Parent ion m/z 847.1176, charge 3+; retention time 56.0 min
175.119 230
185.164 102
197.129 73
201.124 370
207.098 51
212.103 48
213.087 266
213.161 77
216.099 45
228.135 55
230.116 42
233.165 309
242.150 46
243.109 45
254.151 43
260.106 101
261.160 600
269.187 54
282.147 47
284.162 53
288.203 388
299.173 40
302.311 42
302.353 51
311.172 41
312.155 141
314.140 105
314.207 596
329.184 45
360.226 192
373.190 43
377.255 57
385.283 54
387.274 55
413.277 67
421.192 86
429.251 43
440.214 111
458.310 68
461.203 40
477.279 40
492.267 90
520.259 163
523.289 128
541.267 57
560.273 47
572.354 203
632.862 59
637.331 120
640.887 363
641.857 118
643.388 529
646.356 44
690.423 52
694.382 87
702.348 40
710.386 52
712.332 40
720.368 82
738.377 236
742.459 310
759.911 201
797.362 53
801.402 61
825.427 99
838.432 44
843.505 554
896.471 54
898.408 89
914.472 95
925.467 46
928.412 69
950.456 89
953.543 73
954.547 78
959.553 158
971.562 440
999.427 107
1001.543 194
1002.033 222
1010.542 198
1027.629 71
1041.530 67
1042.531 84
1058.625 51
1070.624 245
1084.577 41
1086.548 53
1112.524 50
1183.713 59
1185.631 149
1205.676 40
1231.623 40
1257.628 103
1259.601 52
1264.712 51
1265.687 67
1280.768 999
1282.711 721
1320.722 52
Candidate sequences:
1. FLVC(+57.02)PPSIQNTPDVQTVANAVLR	firm
Mods: carbamidomethylation on C4
Chemical formula: C112H183N31O34S
Calculated mass: 2538.3264 Da
Precursor mass error: +1.8 ppm
Assignments: y12 = 1282.711, b2 = 261.160, y8 = 843.505, y6 = 643.388, y9 = 971.562, y2 = 288.203, int(SI) = 201.124, y7 = 742.459, a2 = 233.165, int(PD) = 213.087, y10 = 1070.624, y1 = 175.119, y19-NH3 2+ = 1002.033, y5 = 572.354, y19 2+ = 1010.542, y19-H2O 2+ = 1001.543, b3 = 360.226, b4 = 520.259, int(PDV) = 312.155, int(PPSIQ) = 523.289, int(PPSIQN) = 637.331, y12 2+ = 641.857, int(PDVQ) = 440.214, b11 = 1257.628, int(LV-CO) = 185.164, int(VC(+57.02)) = 260.106, b8 = 914.472, a4 = 492.267, b9 = 1042.531, y9-NH3 = 954.547, int(LV) = 213.161, y9-H2O = 953.543, y4 = 458.310, y12-NH3 = 1265.687, b7 = 801.402, y12-H2O 2+ = 632.862, y3 = 387.274, int(VQ) = 228.135, b8-H2O = 896.471, y12-H2O = 1264.712, int(PPS) = 282.147, int(IQ) = 242.150, int(SIQ) = 329.184, int(NT) = 216.099, int(QN) = 243.109, int(LVC(+57.02)) = 373.190, int(SIQ-H2O) = 311.172, y9-H2O 2+ = 477.279

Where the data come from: The sample analysed here came from Giardia duodenalis assemblage B. Recorded for this sample: strain: WBC6; material: trophozoites; genotype: wild type (untransfected); medium: modified TYI-S-33. The proteins were cleaved with trypsin. Spectra from Q Exactive HF, fragmentation method HCD.